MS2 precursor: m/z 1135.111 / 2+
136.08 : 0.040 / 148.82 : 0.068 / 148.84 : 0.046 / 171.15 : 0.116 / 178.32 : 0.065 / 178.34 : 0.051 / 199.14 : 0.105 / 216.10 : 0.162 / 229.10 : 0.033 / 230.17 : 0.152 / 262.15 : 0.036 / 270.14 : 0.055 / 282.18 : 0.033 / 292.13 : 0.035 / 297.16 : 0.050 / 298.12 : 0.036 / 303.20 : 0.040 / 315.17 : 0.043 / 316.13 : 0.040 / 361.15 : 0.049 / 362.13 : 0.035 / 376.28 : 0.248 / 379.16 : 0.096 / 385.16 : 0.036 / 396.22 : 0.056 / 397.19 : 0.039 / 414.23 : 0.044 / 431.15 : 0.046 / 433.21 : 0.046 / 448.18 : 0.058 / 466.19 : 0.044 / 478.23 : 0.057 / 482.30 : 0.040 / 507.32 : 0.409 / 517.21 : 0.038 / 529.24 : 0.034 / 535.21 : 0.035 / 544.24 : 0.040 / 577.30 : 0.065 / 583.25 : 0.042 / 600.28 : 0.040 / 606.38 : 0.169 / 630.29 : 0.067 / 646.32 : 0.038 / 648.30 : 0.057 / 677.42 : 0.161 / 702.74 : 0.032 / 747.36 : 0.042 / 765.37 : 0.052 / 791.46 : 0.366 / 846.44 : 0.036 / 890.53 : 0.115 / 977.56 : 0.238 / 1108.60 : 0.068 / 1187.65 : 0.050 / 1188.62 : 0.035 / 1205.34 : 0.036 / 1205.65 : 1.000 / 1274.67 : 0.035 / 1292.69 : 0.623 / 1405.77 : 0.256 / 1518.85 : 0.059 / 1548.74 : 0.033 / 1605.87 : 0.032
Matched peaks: 376.28 (y1 +K(tmt)), 507.32 (y2 +M), 606.38 (y3 +V), 677.42 (y4 +A), 791.46 (y5 +N), 890.53 (y6 +V), 977.56 (y7 +S), 1108.60 (y8 +M), 1205.65 (y9 +P), 1292.69 (y10 +S), 1405.77 (y11 +L), 1518.85 (y12 +L), 1605.87 (y13 +S), 199.14 (b2 +VV), 414.23 (b4 +SQ), 577.30 (b5 +Y), 1187.65 (y9-18), 1188.62 (y9-17), 396.22 (b4-18), 646.32 (b6-18), 846.44 (b8-18), 171.15 (a2), 216.10 (int(SQ)), 229.10 (int(PM)), 292.13 (int(QY)), 297.16 (int(VSQ-18)), 298.12 (int(SPM-18)), 315.17 (int(VSQ)), 316.13 (int(SPM)), 361.15 (int(SQY-18)), 379.16 (int(SQY)), 466.19 (int(SQYS)), 478.23 (int(VSQY)), 529.24 (int(PMSVN)), 600.28 (int(PMSVNA)), 136.08 (Imm-Y), 230.17 (cleaved tag)
Proposed sequence: VVSQYSSLLSPMSVNAVMK(tmt)
Confidence: secure, 99%
Modifications: a TMT 6/10/11-plex tag on K19; Chemical formula: C97[13C]4H170N23[15N]O30S2; Monoisotopic mass: 2268.2061 Da; Intensity explained: 81%; Backbone bonds with an ion: 16 of 18; From protein: T-complex protein 1 subunit delta (CCT4, P50991); Protein positions: 175-193; Organism: Homo sapiens; Residues the ladder does not order: S3-Q4

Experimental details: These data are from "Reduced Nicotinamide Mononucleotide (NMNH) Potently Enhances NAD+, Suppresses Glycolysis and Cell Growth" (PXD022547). Sample organism: Homo sapiens. Experimental condition: material: cultured cells. Proteolysis: trypsin. Mass spectrometer Orbitrap Fusion Lumos, fragmentation HCD.